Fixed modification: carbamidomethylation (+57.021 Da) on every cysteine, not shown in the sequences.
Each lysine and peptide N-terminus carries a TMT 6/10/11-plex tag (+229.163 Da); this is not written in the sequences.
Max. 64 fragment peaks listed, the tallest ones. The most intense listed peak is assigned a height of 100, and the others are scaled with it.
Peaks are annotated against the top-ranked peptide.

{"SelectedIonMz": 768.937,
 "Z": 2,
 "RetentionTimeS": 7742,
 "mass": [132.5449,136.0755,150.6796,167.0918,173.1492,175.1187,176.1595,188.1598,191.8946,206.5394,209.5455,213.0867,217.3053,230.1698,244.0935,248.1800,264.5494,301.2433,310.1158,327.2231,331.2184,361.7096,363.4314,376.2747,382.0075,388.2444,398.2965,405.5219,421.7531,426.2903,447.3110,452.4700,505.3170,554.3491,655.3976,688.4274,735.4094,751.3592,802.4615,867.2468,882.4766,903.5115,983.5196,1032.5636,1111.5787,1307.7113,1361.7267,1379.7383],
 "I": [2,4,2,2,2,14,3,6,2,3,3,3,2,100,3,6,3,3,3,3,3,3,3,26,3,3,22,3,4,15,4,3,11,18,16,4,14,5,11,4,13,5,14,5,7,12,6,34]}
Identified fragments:
ion	m/z
y1 +K	376.2747
y2 +E	505.3170
y4 +TE	735.4094
y5 +F	882.4766
y6 +T	983.5196
y7 +Q	1111.5787
b1 +P	327.2231
b2 +V	426.2903
b3 +Q	554.3491
b4 +T	655.3976
b5 +F	802.4615
b6 +T	903.5115
b7 +E	1032.5636
a2	398.2965
tag ion	230.1698
First choice: PVQTFTEEK
Confidence: secure
Other possibilities: -
Monoisotopic mass: 1535.8601 Da
Bonds covered: 8 of 8
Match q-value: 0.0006
Protein match: Tropomodulin-3 (TMOD3, Q9NYL9)
Residues: 104-112
Stretches of unproven order: none

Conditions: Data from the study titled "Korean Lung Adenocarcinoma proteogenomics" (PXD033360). Organism: Homo sapiens. Digested with trypsin. Data were collected with HCD fragmentation on Q Exactive.